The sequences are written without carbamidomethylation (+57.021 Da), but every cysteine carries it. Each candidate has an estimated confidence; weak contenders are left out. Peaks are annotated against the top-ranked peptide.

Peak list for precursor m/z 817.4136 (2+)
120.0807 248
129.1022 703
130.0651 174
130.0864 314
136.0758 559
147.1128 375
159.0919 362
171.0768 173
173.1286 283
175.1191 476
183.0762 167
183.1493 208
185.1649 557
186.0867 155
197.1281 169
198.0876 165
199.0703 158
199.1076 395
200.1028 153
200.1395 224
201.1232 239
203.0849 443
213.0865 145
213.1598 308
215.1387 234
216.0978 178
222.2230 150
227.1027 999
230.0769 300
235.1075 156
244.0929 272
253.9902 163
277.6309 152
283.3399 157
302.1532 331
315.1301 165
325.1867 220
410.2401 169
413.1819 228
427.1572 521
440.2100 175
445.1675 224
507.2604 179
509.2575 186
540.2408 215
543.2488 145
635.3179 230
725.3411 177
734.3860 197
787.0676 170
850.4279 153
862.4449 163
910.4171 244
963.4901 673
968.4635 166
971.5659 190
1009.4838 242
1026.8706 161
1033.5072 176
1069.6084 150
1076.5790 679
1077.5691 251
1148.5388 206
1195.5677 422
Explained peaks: y1-H2O 129.10, y9 1076.58, y8 963.49, b4-H2O 427.16, y1 147.11, y1-NH3 130.09, b2 230.08, y5 635.32, b4 445.17, b5-H2O 540.24, y6 734.39, y4 507.26, y7 862.44
Peptide matches:
- DNNTLLTQVQQTMK | 99%
Modifications: none
Formula: C67H116N20O25S
Theoretical neutral mass: 1632.8141 Da
Mass error: -0.9 ppm
Explained intensity: 28%
Bonds covered: 9 of 13
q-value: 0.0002
Neutral mass: 1632.813 Da

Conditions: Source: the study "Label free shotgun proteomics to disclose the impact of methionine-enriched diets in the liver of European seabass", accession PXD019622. Sampled organism(s): Dicentrarchus labrax. The sample: material: liver; time: 85 days of feeding. Proteins were digested with trypsin. The peptides were measured on Q Exactive.